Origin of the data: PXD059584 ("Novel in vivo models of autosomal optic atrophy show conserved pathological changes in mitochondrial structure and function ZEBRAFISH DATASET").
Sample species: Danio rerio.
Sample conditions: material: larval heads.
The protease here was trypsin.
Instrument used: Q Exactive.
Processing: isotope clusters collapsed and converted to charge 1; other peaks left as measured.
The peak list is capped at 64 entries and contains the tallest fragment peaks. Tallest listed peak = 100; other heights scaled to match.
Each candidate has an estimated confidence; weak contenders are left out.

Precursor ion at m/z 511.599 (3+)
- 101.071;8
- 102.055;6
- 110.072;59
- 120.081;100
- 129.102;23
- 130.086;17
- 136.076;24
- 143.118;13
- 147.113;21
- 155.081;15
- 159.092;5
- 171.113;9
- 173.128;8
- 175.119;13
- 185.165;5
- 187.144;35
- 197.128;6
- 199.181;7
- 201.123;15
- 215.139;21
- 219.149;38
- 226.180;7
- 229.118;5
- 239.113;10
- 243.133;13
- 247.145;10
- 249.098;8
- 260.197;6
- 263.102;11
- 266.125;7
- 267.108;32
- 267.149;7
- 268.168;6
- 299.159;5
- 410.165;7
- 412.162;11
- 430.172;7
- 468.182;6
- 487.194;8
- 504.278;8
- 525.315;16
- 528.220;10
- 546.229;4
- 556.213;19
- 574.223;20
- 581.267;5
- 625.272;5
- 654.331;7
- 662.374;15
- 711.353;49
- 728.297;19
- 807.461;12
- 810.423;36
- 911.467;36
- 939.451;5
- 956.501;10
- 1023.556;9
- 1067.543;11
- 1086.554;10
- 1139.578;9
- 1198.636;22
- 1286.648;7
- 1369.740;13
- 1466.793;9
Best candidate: VFFDITVGGHEVGR (confidence 0.99)
Monoisotopic mass: 1531.7783 Da | Backbone bonds with an ion: 8 of 13 | From protein: Peptidyl-prolyl cis-trans isomerase (ppic, H9GXB9) | Residues the ladder does not order: V1-F2, D4-I5, H10-G13
Assigned peaks:
  175.119 y1
  299.159 y5++
  654.331 y6
  711.353 y7
  810.423 y8
  911.467 y9
  1139.578 y11
  1286.648 y12
  247.145 b2
  219.149 a2
  102.055 E immonium
  110.072 H immonium
  120.081 F immonium